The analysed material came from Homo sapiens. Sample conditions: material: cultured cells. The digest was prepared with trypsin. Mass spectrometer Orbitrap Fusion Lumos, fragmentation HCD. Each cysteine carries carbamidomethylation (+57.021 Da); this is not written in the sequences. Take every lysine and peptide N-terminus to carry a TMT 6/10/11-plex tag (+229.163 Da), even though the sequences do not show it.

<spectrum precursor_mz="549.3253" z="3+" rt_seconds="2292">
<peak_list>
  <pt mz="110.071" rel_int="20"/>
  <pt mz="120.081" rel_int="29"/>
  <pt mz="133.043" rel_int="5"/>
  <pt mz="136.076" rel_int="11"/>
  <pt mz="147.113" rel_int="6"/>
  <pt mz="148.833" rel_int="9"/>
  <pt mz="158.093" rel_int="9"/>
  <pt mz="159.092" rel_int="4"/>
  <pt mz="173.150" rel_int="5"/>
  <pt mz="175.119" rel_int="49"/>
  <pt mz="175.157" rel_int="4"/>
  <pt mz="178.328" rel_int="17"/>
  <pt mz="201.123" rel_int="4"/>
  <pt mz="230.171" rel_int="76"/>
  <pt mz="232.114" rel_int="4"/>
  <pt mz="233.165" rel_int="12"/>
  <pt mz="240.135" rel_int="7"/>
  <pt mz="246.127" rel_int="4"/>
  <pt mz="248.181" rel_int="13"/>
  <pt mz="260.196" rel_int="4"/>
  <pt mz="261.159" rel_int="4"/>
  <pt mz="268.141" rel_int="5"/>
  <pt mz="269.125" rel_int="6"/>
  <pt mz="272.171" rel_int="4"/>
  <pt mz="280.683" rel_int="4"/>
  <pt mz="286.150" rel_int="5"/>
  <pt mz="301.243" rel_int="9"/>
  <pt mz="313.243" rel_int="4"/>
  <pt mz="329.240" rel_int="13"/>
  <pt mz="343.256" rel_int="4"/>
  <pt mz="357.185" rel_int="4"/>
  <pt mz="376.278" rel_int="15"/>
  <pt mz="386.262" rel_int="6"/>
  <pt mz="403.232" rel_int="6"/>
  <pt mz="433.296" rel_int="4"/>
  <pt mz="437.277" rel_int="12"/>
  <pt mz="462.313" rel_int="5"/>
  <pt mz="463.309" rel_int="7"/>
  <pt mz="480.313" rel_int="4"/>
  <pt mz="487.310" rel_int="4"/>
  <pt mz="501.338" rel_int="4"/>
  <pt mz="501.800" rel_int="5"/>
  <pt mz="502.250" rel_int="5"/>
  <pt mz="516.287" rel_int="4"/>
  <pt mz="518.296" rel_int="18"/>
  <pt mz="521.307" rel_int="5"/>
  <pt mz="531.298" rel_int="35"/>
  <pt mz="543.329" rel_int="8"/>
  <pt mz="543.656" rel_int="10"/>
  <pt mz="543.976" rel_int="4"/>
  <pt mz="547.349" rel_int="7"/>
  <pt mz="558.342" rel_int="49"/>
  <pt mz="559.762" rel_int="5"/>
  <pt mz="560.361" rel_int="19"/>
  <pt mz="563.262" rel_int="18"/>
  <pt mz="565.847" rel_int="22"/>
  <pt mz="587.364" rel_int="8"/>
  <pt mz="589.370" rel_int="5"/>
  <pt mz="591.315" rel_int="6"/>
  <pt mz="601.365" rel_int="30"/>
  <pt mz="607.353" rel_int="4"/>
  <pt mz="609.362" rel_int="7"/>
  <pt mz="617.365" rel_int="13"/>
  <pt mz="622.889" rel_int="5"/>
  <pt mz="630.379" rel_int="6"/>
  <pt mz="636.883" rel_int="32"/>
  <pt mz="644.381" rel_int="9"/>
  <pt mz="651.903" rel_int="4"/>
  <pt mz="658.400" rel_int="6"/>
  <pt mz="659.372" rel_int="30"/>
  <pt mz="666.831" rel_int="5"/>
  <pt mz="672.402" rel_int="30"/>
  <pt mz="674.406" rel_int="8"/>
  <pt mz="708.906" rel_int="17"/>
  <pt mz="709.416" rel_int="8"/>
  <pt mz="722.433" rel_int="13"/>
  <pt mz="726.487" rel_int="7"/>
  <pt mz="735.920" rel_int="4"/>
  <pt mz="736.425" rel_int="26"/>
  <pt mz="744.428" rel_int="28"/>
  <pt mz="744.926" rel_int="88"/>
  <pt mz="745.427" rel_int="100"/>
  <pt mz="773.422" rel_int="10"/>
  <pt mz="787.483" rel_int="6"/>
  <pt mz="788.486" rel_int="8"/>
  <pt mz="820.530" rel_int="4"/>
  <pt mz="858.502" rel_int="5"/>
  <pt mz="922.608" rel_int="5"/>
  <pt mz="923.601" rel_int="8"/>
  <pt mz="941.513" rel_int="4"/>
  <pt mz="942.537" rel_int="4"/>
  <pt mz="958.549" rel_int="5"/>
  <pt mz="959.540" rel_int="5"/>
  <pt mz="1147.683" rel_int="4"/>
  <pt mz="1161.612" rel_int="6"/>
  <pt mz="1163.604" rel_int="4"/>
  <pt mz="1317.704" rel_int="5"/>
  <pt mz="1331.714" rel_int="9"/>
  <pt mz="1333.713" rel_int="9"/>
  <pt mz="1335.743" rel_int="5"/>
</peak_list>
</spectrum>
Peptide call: VSDLEKAAAQR (0.99)
PTMs: only the fixed ones
Chemical formula: C65[13C]8H126N18[15N]2O22
Monoisotopic mass: 1644.9565 Da
Precursor error: -1.5 ppm
Bond coverage: 9 of 10
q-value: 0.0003
Ion assignments: y1-17 158.093, y1 175.119, tag ion 230.171, y2-17 286.150, a1 301.243, b1 329.240, y3-17 357.185, y6^2 437.277, y7^2 501.800, y5 516.287, b3 531.298, parent-18^3 543.329, parent-17^3 543.656, y8^2 558.342, b6^2 565.847, b7^2 601.365, b8^2 636.883, b4 644.381, y10^2 659.372, b9^2 672.402, b10^2 736.425, a5 745.427, b5 773.422